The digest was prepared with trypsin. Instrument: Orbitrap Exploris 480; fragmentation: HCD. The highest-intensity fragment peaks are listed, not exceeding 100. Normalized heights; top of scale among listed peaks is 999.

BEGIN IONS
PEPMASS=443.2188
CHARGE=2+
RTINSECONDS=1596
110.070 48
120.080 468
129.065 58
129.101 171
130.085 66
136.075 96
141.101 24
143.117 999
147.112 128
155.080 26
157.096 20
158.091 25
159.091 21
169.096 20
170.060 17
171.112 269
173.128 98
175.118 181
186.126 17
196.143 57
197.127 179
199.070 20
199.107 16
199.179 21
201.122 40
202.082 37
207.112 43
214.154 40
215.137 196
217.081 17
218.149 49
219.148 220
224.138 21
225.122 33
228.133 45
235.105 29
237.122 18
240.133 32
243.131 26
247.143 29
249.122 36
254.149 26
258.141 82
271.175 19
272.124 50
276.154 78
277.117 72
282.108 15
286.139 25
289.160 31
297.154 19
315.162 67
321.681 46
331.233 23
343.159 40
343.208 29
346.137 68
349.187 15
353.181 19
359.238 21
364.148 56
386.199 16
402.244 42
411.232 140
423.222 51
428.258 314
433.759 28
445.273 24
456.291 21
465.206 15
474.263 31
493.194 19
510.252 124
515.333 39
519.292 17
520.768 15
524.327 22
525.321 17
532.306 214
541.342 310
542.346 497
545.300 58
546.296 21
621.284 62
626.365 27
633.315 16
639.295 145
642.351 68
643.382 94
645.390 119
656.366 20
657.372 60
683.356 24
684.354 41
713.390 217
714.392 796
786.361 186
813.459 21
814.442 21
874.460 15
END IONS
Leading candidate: VFESFEK (firm, 99%)
Modified residues: none
Precursor mass error: -5.6 ppm
Explained intensity: 21%
Backbone bonds with an ion: 6 of 6
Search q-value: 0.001
Stretches of unproven order: none
Marked peaks:
immonium F 120.080
y1-H2O 129.101
y1-NH3 130.085
y1 147.112
a2 219.148
b2 247.143
y2-H2O 258.141
y2 276.154
y3 423.222
y4 510.252
y5-H2O 621.284
y5 639.295
y6 786.361